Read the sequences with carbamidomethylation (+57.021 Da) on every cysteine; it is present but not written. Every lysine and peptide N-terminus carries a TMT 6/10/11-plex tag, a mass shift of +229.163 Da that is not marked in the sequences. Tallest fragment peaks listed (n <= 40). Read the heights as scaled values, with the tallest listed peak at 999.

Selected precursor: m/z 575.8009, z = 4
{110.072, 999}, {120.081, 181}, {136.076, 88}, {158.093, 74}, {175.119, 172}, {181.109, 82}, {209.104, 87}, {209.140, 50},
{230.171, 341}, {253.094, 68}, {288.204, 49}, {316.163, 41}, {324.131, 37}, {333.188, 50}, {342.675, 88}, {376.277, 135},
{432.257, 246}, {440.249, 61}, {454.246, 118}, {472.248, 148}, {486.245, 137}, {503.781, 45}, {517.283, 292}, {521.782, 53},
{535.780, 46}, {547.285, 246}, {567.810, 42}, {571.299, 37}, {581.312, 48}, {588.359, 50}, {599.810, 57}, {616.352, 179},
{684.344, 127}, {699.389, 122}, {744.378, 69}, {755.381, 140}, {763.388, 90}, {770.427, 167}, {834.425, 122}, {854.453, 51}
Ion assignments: 175.119: y(1); 333.188: y(3); 432.257: y(4); 547.285: y(5); 684.344: y(6); 342.675: y(6) 2+; 755.381: y(7); 854.453: y(8); 517.283: b(3); 616.352: b(4); 763.388: b(5); 834.425: b(6); 486.245: b(7) 2+; 535.780: b(8) 2+; 571.299: b(9) 2+; 599.810: b(10) 2+; 158.093: y(1)-NH3; 316.163: y(3)-NH3; 699.389: b(5)-CH4SO; 770.427: b(6)-CH4SO; 588.359: a(4); 181.109: internal AH-CO; 209.104: internal AH; 253.094: internal HD; 324.131: internal AHD; 110.072: imm H; 120.081: imm F; 230.171: cleaved tag
Proposed sequence: ATDVM[Oxidation]AHVAGFTVAHDVSAR - 99%
Mods: oxidation on M5 | Chemical formula: C96[13C]4H159N28[15N]O31S | Theoretical neutral mass: 2299.1582 Da | Error: +7.1 ppm | Matched intensity: 83% | Bonds covered: 15 of 19 | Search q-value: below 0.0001 | Protein: Oxaloacetate tautomerase Fahd2a, mitochondrial (Fahd2a, Q3TC72) | Protein positions: 175-194 | Organism: Mus musculus | Residues whose order the peaks leave open: A1-D3, F11-T12, S18-A19

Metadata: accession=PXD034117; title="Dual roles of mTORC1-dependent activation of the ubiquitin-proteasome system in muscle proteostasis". Sample species: Mus musculus. Sample details: material: skeletal muscle. Peptides were generated by digestion with trypsin. Spectrometer: Q Exactive HF.